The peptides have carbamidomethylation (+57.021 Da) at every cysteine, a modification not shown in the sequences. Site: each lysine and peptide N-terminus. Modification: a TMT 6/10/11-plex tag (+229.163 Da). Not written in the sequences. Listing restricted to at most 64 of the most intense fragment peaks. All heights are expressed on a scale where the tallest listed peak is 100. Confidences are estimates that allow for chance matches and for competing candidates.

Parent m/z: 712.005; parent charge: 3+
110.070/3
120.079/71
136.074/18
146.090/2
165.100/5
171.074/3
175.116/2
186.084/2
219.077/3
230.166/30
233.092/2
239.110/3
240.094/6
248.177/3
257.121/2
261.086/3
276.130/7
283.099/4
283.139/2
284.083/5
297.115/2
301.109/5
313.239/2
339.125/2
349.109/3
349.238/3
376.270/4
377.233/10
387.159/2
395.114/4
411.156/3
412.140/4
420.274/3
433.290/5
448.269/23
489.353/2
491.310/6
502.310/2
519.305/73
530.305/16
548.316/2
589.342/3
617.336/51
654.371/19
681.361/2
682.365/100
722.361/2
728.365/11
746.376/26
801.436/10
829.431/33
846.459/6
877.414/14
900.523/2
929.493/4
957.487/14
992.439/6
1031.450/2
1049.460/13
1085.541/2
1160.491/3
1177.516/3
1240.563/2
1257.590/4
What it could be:
  FAAYFQQGDMESN[-17.0265]GK (75%)
  another sequence or form (25%)
Measured neutral mass: 2132.993 Da
Annotated peaks:
110.070/3 none
120.079/71 Imm-F
136.074/18 Imm-Y
146.090/2 none
165.100/5 none
171.074/3 none
175.116/2 none
186.084/2 QG internal
219.077/3 none
230.166/30 whole tag
233.092/2 ME-CO internal
239.110/3 none
240.094/6 none
248.177/3 none
257.121/2 QQ internal
261.086/3 ME internal
276.130/7 FQ internal
283.099/4 none
283.139/2 none
284.083/5 none
297.115/2 none
301.109/5 QGD internal
313.239/2 none
339.125/2 none
349.109/3 none
349.238/3 a1
376.270/4 y1
377.233/10 b1
387.159/2 none
395.114/4 none
411.156/3 none
412.140/4 none
420.274/3 a2
433.290/5 y2
448.269/23 b2
489.353/2 none
491.310/6 a3
502.310/2 none
519.305/73 b3
530.305/16 y3
548.316/2 none
589.342/3 none
617.336/51 y4
654.371/19 a4
681.361/2 none
682.365/100 b4
722.361/2 none
728.365/11 y5-H2O
746.376/26 y5
801.436/10 a5
829.431/33 b5
846.459/6 none
877.414/14 y6
900.523/2 none
929.493/4 a6
957.487/14 b6
992.439/6 y7
1031.450/2 y8-H2O
1049.460/13 y8
1085.541/2 b7
1160.491/3 y9-NH3
1177.516/3 y9
1240.563/2 b9-NH3
1257.590/4 b9

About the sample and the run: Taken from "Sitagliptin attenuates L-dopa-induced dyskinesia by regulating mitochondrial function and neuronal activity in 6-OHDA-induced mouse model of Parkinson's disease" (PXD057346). Biological source: Mus musculus. Conditions of this sample: run type: fraction series; material: striatum; mixed conditions: vehicle + L-dopa and sitagliptin + L-dopa; fraction: fraction 01. Cleavage enzyme: trypsin. The instrument in this experiment was Orbitrap Exploris 240; ions were fragmented by HCD.